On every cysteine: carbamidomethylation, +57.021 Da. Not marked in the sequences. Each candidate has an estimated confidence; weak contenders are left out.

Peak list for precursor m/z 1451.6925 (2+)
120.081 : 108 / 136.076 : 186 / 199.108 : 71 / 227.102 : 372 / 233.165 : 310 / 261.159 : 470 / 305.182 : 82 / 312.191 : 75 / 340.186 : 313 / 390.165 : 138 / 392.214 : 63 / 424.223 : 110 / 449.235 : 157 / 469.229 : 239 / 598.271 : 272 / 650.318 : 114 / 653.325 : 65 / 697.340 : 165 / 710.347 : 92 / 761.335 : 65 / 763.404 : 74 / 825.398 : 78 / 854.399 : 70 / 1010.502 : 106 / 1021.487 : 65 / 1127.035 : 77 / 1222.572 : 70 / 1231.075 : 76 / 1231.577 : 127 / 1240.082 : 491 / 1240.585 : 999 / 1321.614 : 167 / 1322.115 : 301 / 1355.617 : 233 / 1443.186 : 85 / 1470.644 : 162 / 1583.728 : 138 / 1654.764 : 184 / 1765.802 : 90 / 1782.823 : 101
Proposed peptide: IFYPEIEEVQALDDTERGSGGFGSTGK
Match probability: 99%
Formula: C127H192N32O46
Precursor mass error: +1.2 ppm
Matched intensity: 97%
Order taken from the database: I1-F2, P4-E5, T15-E16, G18-S19, G21-F22, T25-K27
Fragment annotation: y3 = 305.182, y4 = 392.214, y5 = 449.235, y7 = 653.325, y8 = 710.347, y10 = 854.399, y11 = 1010.502, y13 = 1240.585, y14 = 1355.617, y15 = 1470.644, y16 = 1583.728, y17 = 1654.764, y18 = 1782.823, y22^2 = 1127.035, y24^2 = 1240.082, y25^2 = 1321.614, b2 = 261.159, b3 = 424.223, b5 = 650.318, b6 = 763.404, b8 = 1021.487, y13-H2O = 1222.572, y18-NH3 = 1765.802, y24-H2O^2 = 1231.075, b10-NH3 = 1231.577, a2 = 233.165, precursor-NH3^2 = 1443.186, PE-CO internal = 199.108, PE internal = 227.102, PEI internal = 340.186, YPE internal = 390.165, PEIE internal = 469.229, PEIEE internal = 598.271, PEIEEV internal = 697.340, imm(F) = 120.081, imm(Y) = 136.076, y25^2 13C = 1322.115

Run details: This sample is of Homo sapiens origin. Experimental condition: strain: HEK293; material: cells; extract: total proteome; method: SILAC labelling; fraction: 04. Digestion of the proteins employed trypsin. Fragmentation by HCD.